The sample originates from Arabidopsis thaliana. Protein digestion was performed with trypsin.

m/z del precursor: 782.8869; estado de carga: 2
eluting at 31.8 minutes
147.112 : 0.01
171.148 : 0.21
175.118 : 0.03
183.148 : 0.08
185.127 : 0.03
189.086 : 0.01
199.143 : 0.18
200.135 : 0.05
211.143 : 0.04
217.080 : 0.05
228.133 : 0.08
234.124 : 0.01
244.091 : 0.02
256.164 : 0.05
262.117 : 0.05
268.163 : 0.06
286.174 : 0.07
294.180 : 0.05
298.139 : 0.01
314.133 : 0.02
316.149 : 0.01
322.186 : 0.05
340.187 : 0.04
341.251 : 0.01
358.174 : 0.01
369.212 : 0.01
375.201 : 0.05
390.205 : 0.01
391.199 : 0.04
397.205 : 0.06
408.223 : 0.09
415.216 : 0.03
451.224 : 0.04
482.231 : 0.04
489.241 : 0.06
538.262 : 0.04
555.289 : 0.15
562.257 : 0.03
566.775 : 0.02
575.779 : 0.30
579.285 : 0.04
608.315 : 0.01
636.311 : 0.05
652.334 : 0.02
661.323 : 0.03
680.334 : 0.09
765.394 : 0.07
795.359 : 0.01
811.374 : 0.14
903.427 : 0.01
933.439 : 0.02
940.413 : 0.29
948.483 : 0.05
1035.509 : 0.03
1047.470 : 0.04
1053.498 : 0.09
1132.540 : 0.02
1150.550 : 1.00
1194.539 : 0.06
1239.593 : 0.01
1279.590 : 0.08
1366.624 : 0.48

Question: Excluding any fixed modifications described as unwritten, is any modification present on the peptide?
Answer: No.

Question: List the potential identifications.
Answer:
1. VVSEPIEMTQEFR, probability 0.99

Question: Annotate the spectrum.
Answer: y1 at 175.118, y2 at 322.186, y3 at 451.224, y4 at 579.285, y5 at 680.334, y6 at 811.374, y7 at 940.413, y8 at 1053.498, y9 at 1150.550, y9^2 at 575.779, y10 at 1279.590, y11 at 1366.624, b2 at 199.143, b3 at 286.174, b4 at 415.216, y4-NH3 at 562.257, y9-H2O at 1132.540, y9-H2O^2 at 566.775, b3-H2O at 268.163, b4-H2O at 397.205, a2 at 171.148, internal PI-CO at 183.148, internal SE-CO at 189.086, internal PI at 211.143, internal SE at 217.080, internal VSE-H2O at 298.139, internal SEP at 314.133, internal VSE at 316.149, internal EPI at 340.187